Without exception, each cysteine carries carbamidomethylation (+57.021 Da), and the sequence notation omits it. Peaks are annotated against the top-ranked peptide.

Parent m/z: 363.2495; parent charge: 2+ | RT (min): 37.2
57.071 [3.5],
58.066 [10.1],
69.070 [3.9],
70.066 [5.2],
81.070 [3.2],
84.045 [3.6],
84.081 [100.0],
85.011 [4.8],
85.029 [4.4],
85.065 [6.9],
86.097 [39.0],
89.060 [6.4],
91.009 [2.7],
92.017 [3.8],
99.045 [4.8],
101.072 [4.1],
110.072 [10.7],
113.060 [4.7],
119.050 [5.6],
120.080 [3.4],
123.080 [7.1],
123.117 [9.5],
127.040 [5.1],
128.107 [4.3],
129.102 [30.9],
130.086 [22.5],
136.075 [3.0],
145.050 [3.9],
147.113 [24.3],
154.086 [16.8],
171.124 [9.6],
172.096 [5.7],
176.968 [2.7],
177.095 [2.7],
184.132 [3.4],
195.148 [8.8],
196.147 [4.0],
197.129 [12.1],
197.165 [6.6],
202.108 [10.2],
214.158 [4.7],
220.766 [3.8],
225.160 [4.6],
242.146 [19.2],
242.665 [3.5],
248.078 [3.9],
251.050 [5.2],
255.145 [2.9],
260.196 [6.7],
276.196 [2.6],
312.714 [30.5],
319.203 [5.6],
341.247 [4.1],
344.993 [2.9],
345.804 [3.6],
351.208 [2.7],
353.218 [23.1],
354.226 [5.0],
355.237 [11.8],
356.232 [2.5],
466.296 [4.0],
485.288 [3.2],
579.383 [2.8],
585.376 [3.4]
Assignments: y1 (147.113), y2 (260.196), b1 (84.045), b2 (197.129), b5 (466.296), b6 (579.383), y1-H2O (129.102), y1-NH3 (130.086), K-NH3 immonium (84.081), L/I immonium (86.097)
Candidate sequences: {"[+26.0157]-GILVGIK": 0.45, "[+26.0157]-GLLVGLK": 0.45}

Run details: Material from Mus musculus was analysed. Protein cleavage by trypsin. Instrument and fragmentation method: LTQ Orbitrap Velos, HCD.